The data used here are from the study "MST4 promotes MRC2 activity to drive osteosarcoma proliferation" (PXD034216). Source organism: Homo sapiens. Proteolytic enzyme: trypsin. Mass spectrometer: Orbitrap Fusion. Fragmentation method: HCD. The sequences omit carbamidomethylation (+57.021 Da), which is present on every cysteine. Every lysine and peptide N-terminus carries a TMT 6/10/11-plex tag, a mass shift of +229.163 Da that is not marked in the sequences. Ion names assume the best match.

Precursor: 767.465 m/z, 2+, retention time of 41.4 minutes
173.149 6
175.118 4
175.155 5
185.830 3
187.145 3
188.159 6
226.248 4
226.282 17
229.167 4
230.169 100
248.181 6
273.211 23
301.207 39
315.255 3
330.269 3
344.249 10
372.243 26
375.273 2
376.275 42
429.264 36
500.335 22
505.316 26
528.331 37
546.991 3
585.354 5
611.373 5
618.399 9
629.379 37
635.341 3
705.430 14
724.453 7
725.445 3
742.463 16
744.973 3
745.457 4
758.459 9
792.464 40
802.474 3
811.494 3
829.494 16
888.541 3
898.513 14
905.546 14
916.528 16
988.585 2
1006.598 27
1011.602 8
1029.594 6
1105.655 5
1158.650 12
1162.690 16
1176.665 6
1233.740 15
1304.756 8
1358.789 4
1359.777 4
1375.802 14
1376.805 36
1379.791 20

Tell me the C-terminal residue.
K (lysine).

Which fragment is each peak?
376.275 (y1 +K); 505.316 (y2 +E); 618.399 (y3 +I); 705.430 (y4 +S); 792.464 (y5 +S); 905.546 (y6 +I); 1006.598 (y7 +T); 1105.655 (y8 +V); 1162.690 (y9 +G); 301.207 (b1 +A); 372.243 (b2 +A); 429.264 (b3 +G); 528.331 (b4 +V); 629.379 (b5 +T); 742.463 (b6 +I); 829.494 (b7 +S); 916.528 (b8 +S); 1158.650 (b10 +IE); 988.585 (y7-H2O); 611.373 (b5-H2O); 724.453 (b6-H2O); 898.513 (b8-H2O); 1011.602 (b9-H2O); 273.211 (a1); 344.249 (a2); 500.335 (a4); 758.459 (precursor-H2O 2+); 230.169 (cleaved tag)

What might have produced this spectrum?
AAGVTISSIEK
Confidence in the match: 0.99

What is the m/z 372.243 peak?
Ion: b2. m/z: 372.243. Corresponds to the first 2 residues (AA), charge 1+.